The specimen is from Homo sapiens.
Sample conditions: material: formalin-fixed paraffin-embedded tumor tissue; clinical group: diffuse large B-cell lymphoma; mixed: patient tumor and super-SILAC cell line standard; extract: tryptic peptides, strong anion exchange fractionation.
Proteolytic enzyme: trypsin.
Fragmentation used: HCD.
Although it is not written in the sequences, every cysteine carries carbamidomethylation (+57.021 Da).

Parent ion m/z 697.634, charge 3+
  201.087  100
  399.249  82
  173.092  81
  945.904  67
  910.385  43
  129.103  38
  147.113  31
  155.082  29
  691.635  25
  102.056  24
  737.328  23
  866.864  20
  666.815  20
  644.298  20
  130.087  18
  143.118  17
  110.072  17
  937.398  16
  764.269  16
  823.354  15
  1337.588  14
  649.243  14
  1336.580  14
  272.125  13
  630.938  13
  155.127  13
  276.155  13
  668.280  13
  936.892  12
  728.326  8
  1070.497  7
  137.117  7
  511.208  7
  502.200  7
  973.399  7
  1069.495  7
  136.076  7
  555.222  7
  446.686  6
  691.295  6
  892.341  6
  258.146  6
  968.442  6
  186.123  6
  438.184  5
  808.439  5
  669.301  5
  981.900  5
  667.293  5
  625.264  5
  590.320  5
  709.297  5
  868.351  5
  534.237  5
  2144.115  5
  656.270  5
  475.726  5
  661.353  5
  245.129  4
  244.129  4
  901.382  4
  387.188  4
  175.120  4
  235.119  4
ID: AEASSGDHPTDTEMKEEQ[Deamidated]K
Reliability: 0.99
Could also be: n/a
Mods: deamidation on Q18
Formula: C83H131N23O38S
Theoretical neutral mass: 2089.8746 Da
Explained intensity: 62%
Backbone bonds with an ion: 9 of 18
Source protein: Peptidyl-prolyl cis-trans isomerase FKBP4 (FKBP4, Q02790)
Protein's organism: Homo sapiens
Order not shown by the fragments: A1-E2, G6-D7, P9-K15
Interpreted peaks:
  201.087  100 "b2"
  399.249  82 "unassigned"
  173.092  81 "a2"
  945.904  67 "y17²⁺"
  910.385  43 "y16²⁺"
  129.103  38 "y1-H2O"
  147.113  31 "y1"
  155.082  29 "unassigned"
  691.635  25 "prec-H2O³⁺"
  102.056  24 "Imm-E"
  737.328  23 "y12²⁺"
  866.864  20 "y15²⁺"
  666.815  20 "unassigned"
  644.298  20 "unassigned"
  130.087  18 "y1-NH3"
  143.118  17 "unassigned"
  110.072  17 "Imm-H"
  937.398  16 "y17-NH3²⁺"
  764.269  16 "unassigned"
  823.354  15 "y14²⁺"
  1337.588  14 "y11+i"
  649.243  14 "unassigned"
  1336.580  14 "y11"
  272.125  13 "b3"
  630.938  13 "y17³⁺"
  155.127  13 "unassigned"
  276.155  13 "y2"
  668.280  13 "unassigned"
  936.892  12 "y17-H2O²⁺"
  728.326  8 "y12-H2O²⁺"
  1070.497  7 "unassigned"
  137.117  7 "unassigned"
  511.208  7 "unassigned"
  502.200  7 "unassigned"
  973.399  7 "unassigned"
  1069.495  7 "unassigned"
  136.076  7 "unassigned"
  555.222  7 "unassigned"
  446.686  6 "unassigned"
  691.295  6 "unassigned"
  892.341  6 "unassigned"
  258.146  6 "y2-H2O"
  968.442  6 "unassigned"
  186.123  6 "unassigned"
  438.184  5 "unassigned"
  808.439  5 "unassigned"
  669.301  5 "unassigned"
  981.900  5 "unassigned"
  667.293  5 "unassigned"
  625.264  5 "unassigned"
  590.320  5 "unassigned"
  709.297  5 "unassigned"
  868.351  5 "unassigned"
  534.237  5 "y4"
  2144.115  5 "unassigned"
  656.270  5 "unassigned"
  475.726  5 "unassigned"
  661.353  5 "unassigned"
  245.129  4 "unassigned"
  244.129  4 "a3"
  901.382  4 "y16-H2O²⁺"
  387.188  4 "y3-H2O"
  175.120  4 "unassigned"
  235.119  4 "internal-HP"